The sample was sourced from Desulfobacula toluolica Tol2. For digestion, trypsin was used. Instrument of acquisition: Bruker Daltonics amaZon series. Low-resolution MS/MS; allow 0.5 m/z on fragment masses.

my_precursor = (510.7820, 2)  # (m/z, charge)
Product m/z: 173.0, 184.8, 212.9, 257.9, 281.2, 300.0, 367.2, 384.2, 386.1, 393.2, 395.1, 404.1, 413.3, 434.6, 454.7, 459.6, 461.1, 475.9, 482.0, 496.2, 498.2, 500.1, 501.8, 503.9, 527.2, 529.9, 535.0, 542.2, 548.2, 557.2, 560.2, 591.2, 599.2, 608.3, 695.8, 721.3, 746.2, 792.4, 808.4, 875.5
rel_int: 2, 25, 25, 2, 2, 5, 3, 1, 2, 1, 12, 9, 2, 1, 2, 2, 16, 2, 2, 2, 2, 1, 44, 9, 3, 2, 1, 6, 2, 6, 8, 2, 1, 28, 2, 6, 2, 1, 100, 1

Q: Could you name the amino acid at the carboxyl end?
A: It is lysine (K).

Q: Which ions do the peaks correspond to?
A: 212.9 is b2; 300.0 is b3; 395.1 is b4-H2O; 404.1 is y3; 461.1 is y4; 501.8 is parent-H2O^2; 542.2 is b5-H2O; 560.2 is b5; 608.3 is y5; 721.3 is y6; 746.2 is b7; 808.4 is y7

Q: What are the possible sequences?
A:
* LVSIFGEQK - 0.99